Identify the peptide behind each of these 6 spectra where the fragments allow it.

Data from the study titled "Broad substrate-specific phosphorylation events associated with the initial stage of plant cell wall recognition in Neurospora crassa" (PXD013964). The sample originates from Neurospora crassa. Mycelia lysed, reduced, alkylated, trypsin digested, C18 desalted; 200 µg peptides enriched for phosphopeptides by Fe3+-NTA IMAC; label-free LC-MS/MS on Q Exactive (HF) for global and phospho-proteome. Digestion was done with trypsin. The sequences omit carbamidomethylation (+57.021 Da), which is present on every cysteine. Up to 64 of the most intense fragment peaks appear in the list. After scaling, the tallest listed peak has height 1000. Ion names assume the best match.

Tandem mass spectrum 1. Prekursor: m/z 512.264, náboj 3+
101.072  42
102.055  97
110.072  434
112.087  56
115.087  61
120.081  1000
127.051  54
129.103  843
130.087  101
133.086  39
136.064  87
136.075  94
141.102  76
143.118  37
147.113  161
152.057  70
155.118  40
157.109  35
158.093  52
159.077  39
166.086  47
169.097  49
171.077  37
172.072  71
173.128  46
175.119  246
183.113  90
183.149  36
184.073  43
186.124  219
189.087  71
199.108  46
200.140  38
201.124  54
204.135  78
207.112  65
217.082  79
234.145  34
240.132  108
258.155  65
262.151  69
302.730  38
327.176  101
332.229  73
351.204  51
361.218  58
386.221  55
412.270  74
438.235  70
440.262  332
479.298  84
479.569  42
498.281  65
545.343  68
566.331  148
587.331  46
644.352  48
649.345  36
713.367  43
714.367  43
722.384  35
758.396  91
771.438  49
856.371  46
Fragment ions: y1 +K (147.113) | y3 +GK (332.229) | y4 +F (479.298) | y5 +S (566.331) | b2 +RT (258.155) | b7 (856.371) | y1-H2O (129.103) | y1-NH3 (130.087) | b3-H3PO4 (327.176) | b4-H3PO4 (440.262) | b5-H3PO4 (587.331) | b6-H3PO4 (644.352) | b7-H3PO4 (758.396) | immonium R-NH3 (112.087) | immonium F (120.081)
Suggested sequence: RTS[Phospho]LFGNLSFGKK
Confidence: fairly high
Could also be: RT[Phospho]SLFGNLSFGKK [very low]
Positional isomers that this scan does not fully resolve.
Source protein: PH domain-containing protein (NCU00935, Q7SFB2)

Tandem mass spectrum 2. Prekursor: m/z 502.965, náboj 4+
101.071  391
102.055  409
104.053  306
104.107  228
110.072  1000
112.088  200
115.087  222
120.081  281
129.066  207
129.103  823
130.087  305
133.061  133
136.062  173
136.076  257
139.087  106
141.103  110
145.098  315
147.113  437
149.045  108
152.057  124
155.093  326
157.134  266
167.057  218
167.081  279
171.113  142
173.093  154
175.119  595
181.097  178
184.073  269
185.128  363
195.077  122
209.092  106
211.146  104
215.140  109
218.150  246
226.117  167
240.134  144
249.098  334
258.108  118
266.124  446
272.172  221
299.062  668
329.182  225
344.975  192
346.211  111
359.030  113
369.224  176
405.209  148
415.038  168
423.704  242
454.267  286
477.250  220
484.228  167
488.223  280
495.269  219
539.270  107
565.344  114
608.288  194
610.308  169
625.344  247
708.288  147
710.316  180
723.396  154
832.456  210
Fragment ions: y1 +K (147.113) | y2 +A (218.150) | y3 +Q (346.211) | y4 +M (477.250) | y5 +M (608.288) | b2 +HQ (266.124) | y1-H2O (129.103) | y1-NH3 (130.087) | y3-NH3 (329.182) | b2-NH3 (249.098) | b8-H3PO4 2+ (423.704) | b9-H3PO4 2+ (488.223) | immonium Q (101.071) | immonium E (102.055) | immonium M (104.053) | immonium H (110.072) | immonium R-NH3 (112.088)
Suggested sequence: HQPSRGS[Phospho]NEAEQMMQAK
Confidence: low
Could also be: HQPS[Phospho]RGSNEAEQMMQAK [low]
Positional isomers that this scan does not fully resolve.
Source protein: Uncharacterized protein (NCU00541, V5IQL3)

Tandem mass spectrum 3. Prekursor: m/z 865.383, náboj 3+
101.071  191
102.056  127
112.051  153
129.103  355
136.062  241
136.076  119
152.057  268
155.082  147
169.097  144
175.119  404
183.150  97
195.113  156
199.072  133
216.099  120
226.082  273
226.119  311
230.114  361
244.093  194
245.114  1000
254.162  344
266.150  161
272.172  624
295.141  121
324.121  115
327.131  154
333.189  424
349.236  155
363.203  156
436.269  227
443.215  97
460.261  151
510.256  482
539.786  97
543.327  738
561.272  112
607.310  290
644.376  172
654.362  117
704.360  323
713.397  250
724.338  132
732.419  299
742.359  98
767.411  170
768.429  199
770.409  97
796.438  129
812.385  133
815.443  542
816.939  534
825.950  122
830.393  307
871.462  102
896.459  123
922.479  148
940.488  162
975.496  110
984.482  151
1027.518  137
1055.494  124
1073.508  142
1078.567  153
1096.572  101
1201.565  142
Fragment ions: y1 +R (175.119) | y3 +GT (333.189) | y5 +PI (543.327) | y6 +T (644.376) | b2 +EN (244.093) | b7 (742.359) | b10 +PYA (1073.508) | b11 +Q (1201.565) | y7-H3PO4 (713.397) | y9-H3PO4 (871.462) | b2-H2O (226.082) | b3-H2O (327.131) | b7-H2O (724.338) | b10-H2O (1055.494) | a1 (102.056) | a2 (216.099) | internal PYAQT (561.272) | immonium Q (101.071) | immonium Y (136.076)
Suggested sequence: ENTSGPRPYAQTGVS[Phospho]GTS[Phospho]TPIGTR
Confidence: medium
Could also be: ENTSGPRPYAQTGVS[Phospho]GT[Phospho]STPIGTR [very low]
Positional isomers that this scan does not fully resolve.

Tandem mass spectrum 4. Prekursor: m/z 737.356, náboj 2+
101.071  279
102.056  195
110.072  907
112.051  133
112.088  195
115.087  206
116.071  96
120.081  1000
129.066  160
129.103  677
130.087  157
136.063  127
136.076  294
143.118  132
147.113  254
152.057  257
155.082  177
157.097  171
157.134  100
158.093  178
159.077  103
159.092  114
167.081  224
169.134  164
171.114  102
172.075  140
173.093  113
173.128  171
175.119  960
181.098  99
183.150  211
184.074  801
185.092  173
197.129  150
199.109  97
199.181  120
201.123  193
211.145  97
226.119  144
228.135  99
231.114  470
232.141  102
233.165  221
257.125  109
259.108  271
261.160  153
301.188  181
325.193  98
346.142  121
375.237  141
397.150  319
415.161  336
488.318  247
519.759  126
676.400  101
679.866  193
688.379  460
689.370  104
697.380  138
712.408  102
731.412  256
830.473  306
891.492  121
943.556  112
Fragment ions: y1 +R (175.119) | y3 +SL (375.237) | y4 +L (488.318) | y6 +QD (731.412) | y7 +V (830.473) | y8 +L (943.556) | y1-NH3 (158.093) | b2-H3PO4 (259.108) | b3-H3PO4 (346.142) | immonium Q (101.071) | immonium R-NH3 (112.088) | immonium F (120.081)
Suggested sequence: [Acetyl]-S[Phospho]FSSLVQDLSLR
Confidence: low
Could also be: [Acetyl]-SFSS[Phospho]LVQDLSLR [very low]; [Acetyl]-SFS[Phospho]SLVQDLSLR [very low]
Positional isomers that this scan does not fully resolve.
Source protein: Delta-aminolevulinic acid dehydratase (NCU01013, Q7S819)

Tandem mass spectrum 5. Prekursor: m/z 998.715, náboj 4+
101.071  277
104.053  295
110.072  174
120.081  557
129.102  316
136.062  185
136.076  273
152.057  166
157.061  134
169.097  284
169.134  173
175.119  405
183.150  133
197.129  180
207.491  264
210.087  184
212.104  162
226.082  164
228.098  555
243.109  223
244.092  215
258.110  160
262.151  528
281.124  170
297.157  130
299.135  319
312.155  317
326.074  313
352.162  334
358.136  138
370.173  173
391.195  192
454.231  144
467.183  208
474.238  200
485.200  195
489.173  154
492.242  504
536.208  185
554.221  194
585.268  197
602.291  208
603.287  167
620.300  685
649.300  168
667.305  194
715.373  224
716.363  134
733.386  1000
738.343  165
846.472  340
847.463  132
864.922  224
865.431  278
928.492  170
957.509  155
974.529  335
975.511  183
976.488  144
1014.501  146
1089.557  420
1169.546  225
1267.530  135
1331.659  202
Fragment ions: y1 +R (175.119) | y2 +S (262.151) | y3 +E (391.195) | y4 +T (492.242) | y5 +Q (620.300) | y6 +I (733.386) | y7 +I (846.472) | y8 +Q (974.529) | y9 +D (1089.557) | y11 +NQ (1331.659) | b3 +SS[Phospho]A (326.074) | y5-H2O (602.291) | y6-H2O (715.373) | y6-NH3 (716.363) | y8-NH3 (957.509) | b2-H3PO4 (157.061) | b3-H3PO4 (228.098) | b4-H3PO4 (299.135) | b5-H3PO4 (370.173) | b6-H3PO4 (485.200) | internal PV-CO (169.134) | internal PV (197.129) | internal NQ (243.109) | internal QD (244.092) | internal AAD (258.110) | internal DPV (312.155) | internal NQD (358.136) | internal PVDAA (454.231) | immonium Q (101.071) | immonium M (104.053) | immonium H (110.072)
Suggested sequence: SS[Phospho]AAADSIANSNINTTHLDPVDAAIMNQDQIIQTESR
Confidence: low
Could also be: S[Phospho]SAAADSIANSNINTTHLDPVDAAIMNQDQIIQTESR [very low]
Positional isomers that this scan does not fully resolve.
Source protein: choline-phosphate cytidylyltransferase (NCU03880, Q7RXH0)

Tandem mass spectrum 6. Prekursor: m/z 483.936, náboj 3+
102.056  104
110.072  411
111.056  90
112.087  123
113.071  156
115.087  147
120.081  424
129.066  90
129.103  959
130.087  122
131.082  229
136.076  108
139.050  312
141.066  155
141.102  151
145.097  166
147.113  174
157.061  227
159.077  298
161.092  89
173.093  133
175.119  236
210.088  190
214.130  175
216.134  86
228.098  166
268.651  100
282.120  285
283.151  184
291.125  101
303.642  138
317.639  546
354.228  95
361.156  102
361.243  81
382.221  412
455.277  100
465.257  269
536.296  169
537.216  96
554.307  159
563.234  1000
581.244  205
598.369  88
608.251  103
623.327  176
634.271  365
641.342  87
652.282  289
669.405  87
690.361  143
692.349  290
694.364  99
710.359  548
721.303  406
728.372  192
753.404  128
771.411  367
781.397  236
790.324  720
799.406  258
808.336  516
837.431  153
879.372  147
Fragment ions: y1 +K (147.113) | b2 +GA (129.066) | y1-H2O (129.103) | y1-NH3 (130.087) | b2-H2O (111.056) | b8-H3PO4 (753.404) | immonium R-NH3 (112.087)
Suggested sequence: GAQLGRS[Phospho]TKKPVK
Confidence: low
Could also be: GAQLGRST[Phospho]KKPVK [low]
Positional isomers that this scan does not fully resolve.
Source protein: UDP-glucose 6-dehydrogenase (NCU08228, Q7S3L5)